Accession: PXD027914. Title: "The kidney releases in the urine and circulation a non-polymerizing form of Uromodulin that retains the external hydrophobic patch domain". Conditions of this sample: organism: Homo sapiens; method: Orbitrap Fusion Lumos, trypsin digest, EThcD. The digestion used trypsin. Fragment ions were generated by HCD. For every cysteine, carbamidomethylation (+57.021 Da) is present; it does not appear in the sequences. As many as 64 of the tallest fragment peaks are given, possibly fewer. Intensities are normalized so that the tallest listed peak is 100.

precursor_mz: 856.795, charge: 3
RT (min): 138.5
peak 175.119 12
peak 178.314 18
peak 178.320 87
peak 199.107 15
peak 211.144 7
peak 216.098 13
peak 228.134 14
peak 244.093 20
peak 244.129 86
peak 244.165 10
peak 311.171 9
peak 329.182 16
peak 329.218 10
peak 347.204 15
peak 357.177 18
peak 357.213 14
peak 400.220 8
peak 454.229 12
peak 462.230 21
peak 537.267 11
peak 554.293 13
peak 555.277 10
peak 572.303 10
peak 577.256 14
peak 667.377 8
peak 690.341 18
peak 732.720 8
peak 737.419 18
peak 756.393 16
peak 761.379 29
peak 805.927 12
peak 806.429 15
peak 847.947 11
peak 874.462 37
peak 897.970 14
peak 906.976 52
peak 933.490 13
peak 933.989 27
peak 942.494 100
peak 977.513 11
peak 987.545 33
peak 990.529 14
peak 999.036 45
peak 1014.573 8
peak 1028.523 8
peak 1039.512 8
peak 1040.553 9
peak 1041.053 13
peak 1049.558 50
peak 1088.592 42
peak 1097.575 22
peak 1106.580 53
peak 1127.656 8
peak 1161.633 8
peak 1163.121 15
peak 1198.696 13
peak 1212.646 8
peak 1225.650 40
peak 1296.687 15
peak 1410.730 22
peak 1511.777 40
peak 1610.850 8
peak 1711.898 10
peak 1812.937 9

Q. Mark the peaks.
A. {"175.119": "y1", "347.204": "y3", "462.230": "y4", "577.256": "y5", "690.341": "y6", "761.379": "y7", "874.462": "y8", "987.545": "y9", "1088.592": "y10", "1225.650": "y11", "1296.687": "y12", "1410.730": "y13", "1511.777": "y14", "756.393": "y14++", "1610.850": "y15", "805.927": "y15++", "1711.898": "y16", "1812.937": "y17", "906.976": "y17++", "942.494": "y18++", "999.036": "y19++", "1049.558": "y20++", "1106.580": "y21++", "1163.121": "y22++", "1212.646": "y23++", "244.129": "b3", "357.213": "b4", "572.303": "b6", "897.970": "y17-H2O++", "933.490": "y18-H2O++", "990.529": "y19-NH3++", "1041.053": "y20-NH3++", "1097.575": "y21-H2O++", "454.229": "b5-NH3", "554.293": "b6-H2O", "555.277": "b6-NH3", "667.377": "b7-H2O", "1040.553": "b11-NH3", "329.218": "a4", "216.098": "internal-NT", "228.134": "internal-IN", "311.171": "internal-INT-H2O", "329.182": "internal-INT", "400.220": "internal-NTLA", "806.429": "y15++ isotope", "933.989": "y18-H2O++ isotope"}

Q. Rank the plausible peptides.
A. SGVINTLATTVTNAHTILALDDATR (prob. 0.99)

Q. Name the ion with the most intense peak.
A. m/z 942.494 represents y18++, namely the last 18 residues (ATTVTNAHTILALDDATR), charge 2+.

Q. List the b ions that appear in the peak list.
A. b3, b4 and b6.

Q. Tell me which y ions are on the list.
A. y1, y3, y4, y5, y6, y7, y8, y9, y10, y11, y12, y13, y14, y15, y16, y17, y18, y19, y20, y21, y22 and y23.

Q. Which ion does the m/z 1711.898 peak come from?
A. Ion: y16. m/z: 1711.898. Corresponds to the last 16 residues (TVTNAHTILALDDATR), charge 1+.